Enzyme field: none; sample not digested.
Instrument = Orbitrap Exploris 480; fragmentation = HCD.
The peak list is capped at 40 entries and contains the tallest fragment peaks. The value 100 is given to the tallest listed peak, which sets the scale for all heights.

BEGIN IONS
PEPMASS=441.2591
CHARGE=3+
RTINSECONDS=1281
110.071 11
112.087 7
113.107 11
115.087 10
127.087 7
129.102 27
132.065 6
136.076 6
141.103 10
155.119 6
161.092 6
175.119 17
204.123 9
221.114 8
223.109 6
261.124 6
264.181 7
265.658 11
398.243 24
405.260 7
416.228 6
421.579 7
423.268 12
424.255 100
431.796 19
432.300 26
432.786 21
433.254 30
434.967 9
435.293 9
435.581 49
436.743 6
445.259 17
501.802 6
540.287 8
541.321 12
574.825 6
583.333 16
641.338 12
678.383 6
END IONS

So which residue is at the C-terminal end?
Arginine [R].

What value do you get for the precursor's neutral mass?
1320.755 Da, i.e. (m/z − 1.00728) × 3.

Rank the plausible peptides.
* RYIPPHLRNR (prob. 0.99)

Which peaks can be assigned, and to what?
435.581 p-17^3; 433.254 b_3; 175.119 y_1; 445.259 y_3; 583.333 y_9^2; 541.321 y_4-17; 265.658 b_4^2; 110.071 immonium H; 112.087 immonium R-17; 405.260 a_3; 678.383 y_5-17; 574.825 y_9-17^2; 501.802 y_8^2; 136.076 immonium Y; 436.743 y_7-17^2; 416.228 b_3-17

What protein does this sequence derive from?
ATP-dependent RNA helicase DDX3X (DDX3X, O00571), residues 37 to 46; number of other genes with the same peptide: 1.